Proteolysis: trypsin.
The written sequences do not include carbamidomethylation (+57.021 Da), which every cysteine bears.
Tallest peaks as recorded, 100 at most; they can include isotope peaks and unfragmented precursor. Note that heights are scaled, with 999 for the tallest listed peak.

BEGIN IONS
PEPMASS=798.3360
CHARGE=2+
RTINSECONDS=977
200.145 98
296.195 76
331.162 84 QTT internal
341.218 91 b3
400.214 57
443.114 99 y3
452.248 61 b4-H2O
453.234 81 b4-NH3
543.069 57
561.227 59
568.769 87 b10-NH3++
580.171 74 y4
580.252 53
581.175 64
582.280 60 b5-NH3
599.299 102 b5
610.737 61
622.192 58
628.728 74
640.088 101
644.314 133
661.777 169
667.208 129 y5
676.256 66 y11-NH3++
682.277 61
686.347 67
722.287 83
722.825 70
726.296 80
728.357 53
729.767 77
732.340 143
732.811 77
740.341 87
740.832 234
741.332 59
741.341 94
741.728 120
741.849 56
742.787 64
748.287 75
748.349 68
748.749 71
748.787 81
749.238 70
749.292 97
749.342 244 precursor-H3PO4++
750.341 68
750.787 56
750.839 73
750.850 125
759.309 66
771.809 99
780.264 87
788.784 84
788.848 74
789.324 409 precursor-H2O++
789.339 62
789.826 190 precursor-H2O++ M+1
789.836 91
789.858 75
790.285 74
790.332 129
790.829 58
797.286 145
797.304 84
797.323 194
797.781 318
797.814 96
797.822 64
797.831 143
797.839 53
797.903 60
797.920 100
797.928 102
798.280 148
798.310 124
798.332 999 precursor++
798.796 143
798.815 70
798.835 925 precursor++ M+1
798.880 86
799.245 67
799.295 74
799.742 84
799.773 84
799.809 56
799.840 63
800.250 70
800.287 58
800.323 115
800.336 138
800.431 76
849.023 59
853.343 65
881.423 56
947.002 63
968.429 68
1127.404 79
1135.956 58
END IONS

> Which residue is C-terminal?
Glutamine, symbol Q.

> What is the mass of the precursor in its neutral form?
Taking the proton mass 1.00728 off the m/z and then multiplying by 2 gives 1594.657 Da.

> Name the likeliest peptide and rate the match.
QVIEEQTTSHES(+79.97)Q
P(correct): 0.95

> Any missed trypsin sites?
No missed cleavages.

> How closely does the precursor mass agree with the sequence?
The calculated m/z is 798.3329, so the error is +3.9 ppm.

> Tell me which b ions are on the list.
b3 and b5.